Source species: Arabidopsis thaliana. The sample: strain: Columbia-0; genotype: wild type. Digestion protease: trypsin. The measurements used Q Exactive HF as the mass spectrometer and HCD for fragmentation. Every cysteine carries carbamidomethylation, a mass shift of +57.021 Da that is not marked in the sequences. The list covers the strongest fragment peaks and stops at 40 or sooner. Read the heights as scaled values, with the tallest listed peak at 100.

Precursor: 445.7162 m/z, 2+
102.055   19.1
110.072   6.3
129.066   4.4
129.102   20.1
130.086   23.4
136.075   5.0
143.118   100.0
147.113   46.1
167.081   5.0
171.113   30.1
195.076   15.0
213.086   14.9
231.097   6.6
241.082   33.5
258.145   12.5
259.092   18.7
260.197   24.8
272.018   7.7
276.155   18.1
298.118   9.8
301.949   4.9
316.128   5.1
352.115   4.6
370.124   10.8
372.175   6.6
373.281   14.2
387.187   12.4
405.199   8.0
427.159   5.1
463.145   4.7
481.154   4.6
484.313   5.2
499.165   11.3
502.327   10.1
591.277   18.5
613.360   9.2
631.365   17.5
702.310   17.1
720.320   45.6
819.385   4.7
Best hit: AVEWEEK (confidence 99%)
Mods: none
Explained intensity: 70%
Bond coverage: 6 of 6
Protein: Cytochrome c-1 (CYTC-1, O23138)
Location: 65-71
Species: Arabidopsis thaliana
Annotated peaks: 143.118 a2 | 147.113 y1 | 720.320 y5 | 241.082 int(EE-18) | 171.113 b2 | 130.086 y1-17 | 129.102 y1-18 | 102.055 imm E | 259.092 int(EE) | 591.277 y4 | 276.155 y2 | 702.310 y5-18 | 258.145 y2-18 | 387.187 y3-18 | 298.118 int(EW-18) | 405.199 y3 | 231.097 int(EE-28) | 316.128 int(EW) | 819.385 y6